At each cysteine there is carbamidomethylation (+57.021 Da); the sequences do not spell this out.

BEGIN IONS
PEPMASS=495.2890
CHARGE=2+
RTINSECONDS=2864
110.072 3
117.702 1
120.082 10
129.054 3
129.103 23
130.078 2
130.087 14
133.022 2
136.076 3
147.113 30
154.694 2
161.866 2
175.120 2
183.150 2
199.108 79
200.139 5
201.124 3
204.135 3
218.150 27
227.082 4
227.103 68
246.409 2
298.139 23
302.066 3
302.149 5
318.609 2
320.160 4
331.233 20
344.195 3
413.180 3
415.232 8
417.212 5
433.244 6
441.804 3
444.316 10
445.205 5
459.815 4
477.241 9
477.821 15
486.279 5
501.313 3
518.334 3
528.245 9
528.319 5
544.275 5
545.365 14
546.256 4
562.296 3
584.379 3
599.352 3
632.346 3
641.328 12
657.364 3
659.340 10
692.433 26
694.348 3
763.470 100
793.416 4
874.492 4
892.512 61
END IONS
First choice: PEAFTILAK
Probability correct: 99%
Not ruled out: -
Modified residues: none
Molecular formula: C47H76N10O13
Precursor error: +4.2 ppm
Explained intensity: 82%
Bond coverage: 8 of 8
Organism: Homo sapiens
Measured neutral mass: 988.563 Da
Fragment assignments: {"120.082": "Imm-F", "129.103": "y_1-H2O", "130.087": "y_1-NH3", "147.113": "y_1", "199.108": "a_2", "200.139": "y_2-H2O", "201.124": "y_2-NH3", "218.150": "y_2", "227.103": "b_2", "298.139": "b_3", "302.149": "int. AFT-H2O", "320.160": "int. AFT", "331.233": "y_3", "417.212": "a_4", "433.244": "int. AFTI", "444.316": "y_4", "445.205": "b_4", "486.279": "precursor-H2O++", "528.245": "b_5-H2O", "545.365": "y_5", "546.256": "b_5", "641.328": "b_6-H2O", "659.340": "b_6", "692.433": "y_6", "763.470": "y_7", "892.512": "y_8"}

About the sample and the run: Sample organism: Homo sapiens. Note that fragmentation was by HCD.